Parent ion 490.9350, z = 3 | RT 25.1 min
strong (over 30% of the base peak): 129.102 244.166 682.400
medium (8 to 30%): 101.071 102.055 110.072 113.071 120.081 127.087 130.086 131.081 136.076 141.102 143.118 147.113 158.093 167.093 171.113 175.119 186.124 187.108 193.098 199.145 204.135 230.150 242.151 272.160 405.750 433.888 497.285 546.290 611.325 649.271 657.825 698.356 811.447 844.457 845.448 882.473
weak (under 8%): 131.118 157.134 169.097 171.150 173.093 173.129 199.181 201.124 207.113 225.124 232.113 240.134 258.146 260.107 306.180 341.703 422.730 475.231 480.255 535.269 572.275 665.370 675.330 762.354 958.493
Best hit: (+57.02)-TIIQNPTDQQKK, 35% or other, 65%
Fragment ions:
- 129.102: y1-H2O
- 244.166: a2
- 147.113: y1
- 844.457: y7
- 130.086: y1-NH3
- 272.160: b2
- 131.081: a1
- 101.071: imm Q
- 958.493: y8
- 535.269: y9-NH3(2+)
- 422.730: y7(2+)

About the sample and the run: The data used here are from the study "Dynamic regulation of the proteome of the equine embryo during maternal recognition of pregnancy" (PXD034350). Organism(s): Equus caballus. Sample conditions: material: embryo (conceptus). The proteins were cleaved with trypsin. Fragmentation: HCD; instrument: Q Exactive HF.